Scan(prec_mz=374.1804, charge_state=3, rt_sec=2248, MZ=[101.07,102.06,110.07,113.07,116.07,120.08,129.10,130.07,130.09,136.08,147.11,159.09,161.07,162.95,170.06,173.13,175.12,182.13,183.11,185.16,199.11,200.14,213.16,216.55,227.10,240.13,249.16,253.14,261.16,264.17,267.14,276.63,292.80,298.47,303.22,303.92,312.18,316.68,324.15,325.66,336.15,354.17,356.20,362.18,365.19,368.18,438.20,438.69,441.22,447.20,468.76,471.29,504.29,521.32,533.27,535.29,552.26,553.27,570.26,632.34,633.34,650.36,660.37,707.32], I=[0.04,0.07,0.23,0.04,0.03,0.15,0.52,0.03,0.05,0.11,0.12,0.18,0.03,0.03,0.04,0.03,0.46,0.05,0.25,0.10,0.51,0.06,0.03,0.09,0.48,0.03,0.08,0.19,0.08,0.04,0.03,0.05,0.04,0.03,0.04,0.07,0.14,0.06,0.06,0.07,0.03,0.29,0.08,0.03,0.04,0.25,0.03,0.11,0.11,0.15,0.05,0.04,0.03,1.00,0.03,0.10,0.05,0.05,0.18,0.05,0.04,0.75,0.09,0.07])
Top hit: QVWHEEHR
How sure: almost certain, 99%
Competing matches: none close
PTMs: none | Precursor mass error: -1.4 ppm | Bond coverage: 6 of 7 | Protein: Moesin (Msn, P26041) | Position in protein: 173-180 | Protein's organism: Mus musculus | Observed mass: 1119.519 Da | Termini: one end was not made by the enzyme
Fragment annotation: 175.12 (y1), 354.17 (y5(2+)), 368.18 (precursor-H2O(3+)), 110.07 (immonium H), 159.09 (immonium W), 570.26 (y4), 447.20 (y6(2+)), 312.18 (y2), 438.69 (y6-NH3(2+)), 441.22 (y3), 102.06 (immonium E), 707.32 (y5), 200.14 (a2), 276.63 (y4-H2O(2+)), 552.26 (y4-H2O), 101.07 (a1), 267.14 (b4-H2O(2+)), 298.47 (y6(3+)), 438.20 (y6-H2O(2+)), 533.27 (b4-H2O)

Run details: The material is from Mus musculus. Recorded for this sample: genotype: wild type; health: healthy. For digestion, trypsin was used. Acquired on Q Exactive HF-X with HCD.